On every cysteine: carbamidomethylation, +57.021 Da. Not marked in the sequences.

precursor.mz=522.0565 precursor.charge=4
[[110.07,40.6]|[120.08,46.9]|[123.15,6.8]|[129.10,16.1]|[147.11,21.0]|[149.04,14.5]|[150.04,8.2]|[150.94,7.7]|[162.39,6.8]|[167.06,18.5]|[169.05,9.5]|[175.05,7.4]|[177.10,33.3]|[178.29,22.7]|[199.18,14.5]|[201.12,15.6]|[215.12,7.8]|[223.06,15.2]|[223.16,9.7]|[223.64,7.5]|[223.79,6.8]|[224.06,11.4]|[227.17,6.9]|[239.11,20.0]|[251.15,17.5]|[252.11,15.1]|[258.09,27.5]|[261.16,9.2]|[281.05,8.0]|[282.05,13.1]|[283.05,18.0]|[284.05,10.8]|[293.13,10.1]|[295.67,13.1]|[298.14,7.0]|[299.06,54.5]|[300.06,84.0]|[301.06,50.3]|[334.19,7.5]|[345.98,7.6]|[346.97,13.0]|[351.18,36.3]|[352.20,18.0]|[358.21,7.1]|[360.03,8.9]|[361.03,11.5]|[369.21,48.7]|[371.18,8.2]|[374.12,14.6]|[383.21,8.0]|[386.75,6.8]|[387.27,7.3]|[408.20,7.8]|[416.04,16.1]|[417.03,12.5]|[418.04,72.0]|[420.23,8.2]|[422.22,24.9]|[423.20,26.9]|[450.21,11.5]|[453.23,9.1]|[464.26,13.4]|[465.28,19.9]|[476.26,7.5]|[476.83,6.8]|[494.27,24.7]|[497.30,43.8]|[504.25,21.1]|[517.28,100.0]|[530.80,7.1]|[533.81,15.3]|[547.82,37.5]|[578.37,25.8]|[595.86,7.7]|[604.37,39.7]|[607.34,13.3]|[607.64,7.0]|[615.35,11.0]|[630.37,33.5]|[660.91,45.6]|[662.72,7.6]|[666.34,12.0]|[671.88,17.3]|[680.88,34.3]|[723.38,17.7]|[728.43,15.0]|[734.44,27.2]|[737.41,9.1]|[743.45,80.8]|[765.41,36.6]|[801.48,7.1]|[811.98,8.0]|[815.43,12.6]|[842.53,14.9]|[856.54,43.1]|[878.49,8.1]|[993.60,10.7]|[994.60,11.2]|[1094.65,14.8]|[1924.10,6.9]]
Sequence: VNHIGPFLLTHLLLPCLK
Certainty: confident, 99%
Elemental formula: C99H161N25O22S
Monoisotopic mass: 2084.1969 Da
Share of listed intensity explained: 45%
Bonds covered: 14 of 17
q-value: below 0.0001
Protein: Dehydrogenase/reductase SDR family member 13 (DHRS13, Q6UX07)
Species: Homo sapiens
Precursor neutral mass: 2084.197 Da
Annotation:
mz,ion
110.07,Imm-H
120.08,Imm-F
129.10,y(1)-H2O
147.11,y(1)
334.19,internal LTH-H2O
351.18,b(3)
352.20,internal LTH
358.21,internal PFL
371.18,internal LPC
383.21,b(7)++
420.23,y(3)
422.22,internal NHIG
464.26,b(4)
465.28,internal LLTH
497.30,y(8)++
504.25,b(5)-NH3
517.28,y(4)
547.82,y(9)++
604.37,y(10)++
615.35,b(11)++
630.37,y(5)
660.91,y(11)++
662.72,y(17)+++
671.88,b(12)++
728.43,b(13)++
734.44,y(12)++
737.41,a(7)
743.45,y(6)
765.41,b(7)
856.54,y(7)
878.49,b(8)
993.60,y(8)
994.60,y(8) M+1
1094.65,y(9)

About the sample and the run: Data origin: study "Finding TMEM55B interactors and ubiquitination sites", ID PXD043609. In terms of species, the sample is from Homo sapiens. Sample conditions: strain: U2OS; material: cells; genotype: overexpression of TMEM55B-GFP; extract: GFP immunoprecipitation, gel bands. Digest: trypsin. Acquired on Orbitrap Fusion Lumos with HCD.